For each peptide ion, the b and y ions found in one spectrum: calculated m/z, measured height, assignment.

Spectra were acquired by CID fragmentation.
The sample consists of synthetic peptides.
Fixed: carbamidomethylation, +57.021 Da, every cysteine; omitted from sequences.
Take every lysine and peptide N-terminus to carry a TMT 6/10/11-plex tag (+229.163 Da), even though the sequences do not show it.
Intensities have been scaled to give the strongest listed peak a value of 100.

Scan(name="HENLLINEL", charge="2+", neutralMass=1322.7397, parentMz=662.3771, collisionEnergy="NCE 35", mz_array=[261.14, 362.20, 367.23, 375.19, 418.75, 475.29, 488.27, 496.27, 532.31, 596.83, 601.36, 610.31, 714.44, 723.40, 836.48, 949.57, 1063.61], intensity_array=[2.00, 8.00, 1.00, 12.00, 13.00, 17.00, 7.00, 3.00, 37.01, 100.00, 4.00, 3.00, 1.00, 13.00, 37.01, 64.99, 7.00], ann=["y2", "b4 2+", "b1", "y3", "b5 2+", "b6 2+", "y4", "b2", "b7 2+", "b8 2+", "y5", "b3", "y6", "b4", "b5", "b6", "b7"])

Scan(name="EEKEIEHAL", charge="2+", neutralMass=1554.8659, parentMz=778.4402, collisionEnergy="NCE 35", mz_array=[340.20, 359.21, 469.24, 488.26, 544.32, 582.32, 599.34, 608.84, 677.37, 712.89, 845.51, 974.56, 1068.63, 1087.64, 1197.67, 1216.68], intensity_array=[4.00, 3.00, 2.00, 12.00, 8.00, 1.00, 1.00, 43.99, 100.00, 85.01, 2.00, 7.00, 4.00, 8.00, 3.00, 16.00], ann=["y3", "b1", "y4", "b2", "b5 2+", "y5", "y8 2+", "b6 2+", "b7 2+", "b8 2+", "b3", "b4", "y7", "b5", "y8", "b6"])

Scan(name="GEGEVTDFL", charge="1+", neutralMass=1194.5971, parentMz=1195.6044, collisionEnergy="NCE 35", mz_array=[416.23, 473.26, 602.30, 701.37, 802.41, 917.44, 1064.51], intensity_array=[4.00, 2.00, 20.00, 15.00, 8.00, 100.00, 45.00], ann=["b2", "b3", "b4", "b5", "b6", "b7", "b8"])

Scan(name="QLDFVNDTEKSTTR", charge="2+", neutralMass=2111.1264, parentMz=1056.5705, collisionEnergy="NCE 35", mz_array=[358.23, 377.21, 464.25, 471.31, 526.30, 586.34, 690.37, 733.41, 763.90, 821.50, 824.95, 832.48, 868.47, 877.96, 918.99, 946.52, 950.55, 969.51, 1061.55, 1162.59, 1166.62, 1280.66, 1291.64, 1379.73, 1526.80, 1641.83, 1648.89, 1735.93, 1754.91, 1938.02], intensity_array=[17.00, 2.00, 4.00, 13.00, 6.00, 100.00, 1.00, 23.00, 60.01, 50.00, 2.00, 22.00, 3.00, 9.00, 2.00, 17.00, 4.00, 13.00, 18.01, 2.00, 10.00, 24.00, 15.00, 15.00, 60.01, 12.00, 4.00, 1.00, 12.00, 6.00], ann=["b1", "y3", "y4", "b2", "y7 2+", "b3", "y10 2+", "b4", "y11 2+", "y5", "b10 2+", "b5", "b11 2+", "y13 2+", "b12 2+", "b6", "y6", "b13 2+", "b7", "b8", "y8", "y9", "b9", "y10", "y11", "y12", "b10", "b11", "y13", "b13"])

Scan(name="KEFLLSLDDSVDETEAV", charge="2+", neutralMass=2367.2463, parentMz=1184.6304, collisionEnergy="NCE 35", mz_array=[587.43, 702.93, 716.47, 760.44, 762.35, 803.96, 853.49, 863.54, 911.01, 964.41, 975.53, 976.62, 1026.05, 1089.71, 1090.57, 1126.09, 1279.55, 1289.82, 1392.64, 1404.85, 1519.88, 1606.91, 1705.98, 1821.00, 1950.05], intensity_array=[5.00, 32.01, 7.00, 54.98, 2.00, 12.00, 13.00, 7.00, 99.02, 1.00, 54.98, 17.00, 28.00, 31.01, 100.00, 50.00, 1.00, 7.00, 1.00, 18.01, 18.01, 4.00, 6.00, 3.00, 2.00], ann=["b1", "b8 2+", "b2", "b9 2+", "y7", "b10 2+", "b11 2+", "b3", "b12 2+", "y9", "b13 2+", "b4", "b14 2+", "b5", "b15 2+", "b16 2+", "y12", "b7", "y13", "b8", "b9", "b10", "b11", "b12", "b13"])

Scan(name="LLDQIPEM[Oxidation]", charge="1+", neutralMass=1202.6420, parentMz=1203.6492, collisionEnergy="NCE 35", mz_array=[343.25, 392.15, 456.34, 571.37, 699.42, 812.51, 909.56, 1038.60], intensity_array=[1.00, 1.00, 3.00, 34.01, 43.99, 100.00, 2.00, 13.00], ann=["b1", "y3", "b2", "b3", "b4", "b5", "b6", "b7"])

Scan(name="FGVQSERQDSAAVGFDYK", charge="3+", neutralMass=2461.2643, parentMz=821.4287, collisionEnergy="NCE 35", mz_array=[376.28, 377.24, 434.26, 517.29, 533.33, 539.34, 550.30, 581.31, 638.83, 654.37, 661.39, 682.34, 717.86, 748.42, 753.38, 793.41, 801.43, 802.92, 831.43, 857.93, 858.46, 877.46, 901.45, 904.96, 957.52, 962.47, 965.48, 1015.01, 1028.56, 1033.56, 1044.01, 1099.60, 1186.63, 1276.65, 1301.66, 1429.72, 1505.75, 1604.82, 1923.94], intensity_array=[7.00, 6.00, 4.00, 5.00, 7.00, 62.01, 1.00, 3.00, 89.01, 11.00, 10.00, 8.00, 18.01, 4.00, 39.99, 17.00, 9.00, 18.99, 12.00, 3.00, 34.01, 12.00, 6.00, 11.00, 13.00, 100.00, 5.00, 2.00, 8.00, 1.00, 21.00, 3.00, 28.00, 4.00, 2.00, 1.00, 2.00, 1.00, 1.00], ann=["y1", "b1", "b2", "b7 2+", "b3", "y2", "y8 2+", "b8 2+", "b9 2+", "y3", "b4", "b10 2+", "b11 2+", "b5", "b12 2+", "y12 2+", "y4", "b13 2+", "b14 2+", "y13 2+", "y5", "b6", "y14 2+", "b15 2+", "y6", "b16 2+", "y15 2+", "y16 2+", "y7", "b7", "b17 2+", "y8", "y9", "b9", "y10", "y11", "b12", "b13", "b16"])

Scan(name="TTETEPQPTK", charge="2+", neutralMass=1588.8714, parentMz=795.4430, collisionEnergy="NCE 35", mz_array=[331.22, 376.28, 432.27, 477.32, 561.31, 574.38, 662.36, 702.43, 799.49, 888.45, 928.53, 1016.51, 1029.58, 1158.62, 1214.61, 1259.67], intensity_array=[8.00, 22.00, 7.00, 4.00, 32.01, 100.00, 31.01, 4.00, 18.99, 4.00, 6.00, 35.01, 21.00, 5.00, 5.00, 10.00], ann=["b1", "y1", "b2", "y2", "b3", "y3", "b4", "y4", "y5", "b6", "y6", "b7", "y7", "y8", "b9", "y9"])

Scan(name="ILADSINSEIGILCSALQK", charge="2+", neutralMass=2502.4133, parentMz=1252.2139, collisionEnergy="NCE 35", mz_array=[376.28, 456.34, 504.33, 527.38, 617.42, 642.40, 688.46, 729.43, 775.49, 842.52, 935.52, 956.56, 1043.59, 1048.60, 1161.69, 1172.64, 1218.71, 1285.72, 1331.79, 1342.74, 1455.83, 1460.83, 1547.87, 1568.91, 1661.91, 1728.94, 1774.99, 1815.97, 1862.03, 1887.01, 1977.05, 2000.09], intensity_array=[10.00, 15.00, 14.00, 15.00, 17.00, 100.00, 9.00, 30.00, 22.00, 25.00, 41.99, 34.01, 16.00, 75.00, 15.00, 56.01, 96.00, 56.01, 45.00, 32.01, 52.00, 21.00, 34.01, 30.00, 48.00, 11.00, 11.00, 4.00, 70.02, 8.00, 18.01, 8.00], ann=["y1", "b2", "y2", "b3", "y3", "b4", "y4", "b5", "y5", "b6", "y6", "b7", "b8", "y7", "y8", "b9", "y9", "b10", "y10", "b11", "b12", "y11", "y12", "b13", "y13", "b14", "y14", "b15", "y15", "b16", "y16", "b17"])

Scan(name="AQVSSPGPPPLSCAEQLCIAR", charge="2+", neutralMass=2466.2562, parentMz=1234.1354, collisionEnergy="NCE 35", mz_array=[359.24, 429.27, 519.27, 528.33, 604.28, 615.37, 632.35, 660.82, 702.40, 709.35, 757.88, 760.41, 799.45, 806.40, 834.91, 856.47, 883.44, 889.46, 926.96, 953.53, 960.49, 970.47, 1050.58, 1084.04, 1120.52, 1147.63, 1207.56, 1260.71, 1320.64, 1347.75, 1417.69, 1507.78, 1514.75, 1578.81, 1611.80, 1668.82, 1707.86, 1765.87, 1835.92, 1852.90, 1939.94, 1949.00], intensity_array=[3.00, 48.00, 14.00, 40.99, 5.00, 52.98, 9.00, 7.00, 91.99, 3.00, 8.00, 32.01, 8.00, 24.00, 6.00, 54.00, 24.00, 13.00, 5.00, 10.00, 16.00, 10.00, 10.00, 5.00, 29.00, 16.00, 42.99, 10.00, 6.00, 12.00, 20.00, 9.00, 28.00, 5.00, 42.99, 18.99, 12.00, 100.00, 9.00, 14.00, 26.00, 6.00], ann=["y3", "b2", "y4", "b3", "y10 2+", "b4", "y5", "y11 2+", "b5", "y12 2+", "y13 2+", "y6", "b6", "y14 2+", "y15 2+", "b7", "y16 2+", "y7", "y17 2+", "b8", "y8", "y18 2+", "b9", "y20 2+", "y9", "b10", "y10", "b11", "y11", "b12", "y12", "b13", "y13", "b14", "y14", "y15", "b15", "y16", "b16", "y17", "y18", "b17"])

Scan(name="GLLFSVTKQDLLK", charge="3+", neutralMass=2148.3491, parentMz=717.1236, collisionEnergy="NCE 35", mz_array=[287.19, 359.24, 376.28, 400.28, 489.36, 513.36, 601.90, 602.44, 652.42, 652.92, 660.43, 701.96, 745.47, 747.46, 774.46, 819.01, 831.01, 845.53, 846.53, 875.55, 887.55, 932.09, 947.58, 1202.79, 1303.83, 1304.83], intensity_array=[4.35, 2.17, 29.35, 10.87, 18.48, 14.14, 8.70, 38.04, 14.14, 17.40, 17.40, 34.79, 9.78, 7.61, 61.96, 18.48, 11.96, 6.52, 4.35, 100.00, 19.57, 6.52, 3.26, 3.26, 1.09, 1.09], ann=["b1", "y4 2+", "y1", "b2", "y2", "b3", "y6 2+", "y3", "y7 2+", "b8 2+", "b4", "y8 2+", "y9 2+", "b5", "b10 2+", "y10 2+", "b11 2+", "y5", "b6", "y11 2+", "b12 2+", "y12 2+", "b7", "y6", "y7", "b8"])

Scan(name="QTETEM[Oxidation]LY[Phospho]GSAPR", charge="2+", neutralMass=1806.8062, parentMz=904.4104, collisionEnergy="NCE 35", mz_array=[272.17, 343.21, 358.23, 430.24, 459.28, 487.26, 495.71, 560.23, 588.32, 610.75, 675.28, 689.37, 725.80, 730.29, 818.41, 843.38, 965.44, 990.41, 1078.53, 1119.45, 1220.50, 1321.56, 1349.54, 1378.58, 1450.59, 1465.61, 1536.65, 1633.70], intensity_array=[7.00, 5.00, 26.00, 6.00, 15.00, 16.00, 1.00, 8.00, 40.99, 2.00, 4.00, 21.00, 2.00, 23.00, 100.00, 31.01, 11.00, 33.01, 18.99, 7.00, 30.00, 21.00, 5.00, 4.00, 18.01, 3.00, 12.00, 14.00], ann=["y2", "y3", "b1", "y4", "b2", "y5", "y8 2+", "y9 2+", "b3", "y10 2+", "y11 2+", "b4", "y12 2+", "y6", "b5", "y7", "b6", "y8", "b7", "y9", "y10", "b8", "y11", "b9", "y12", "b10", "b11", "b12"])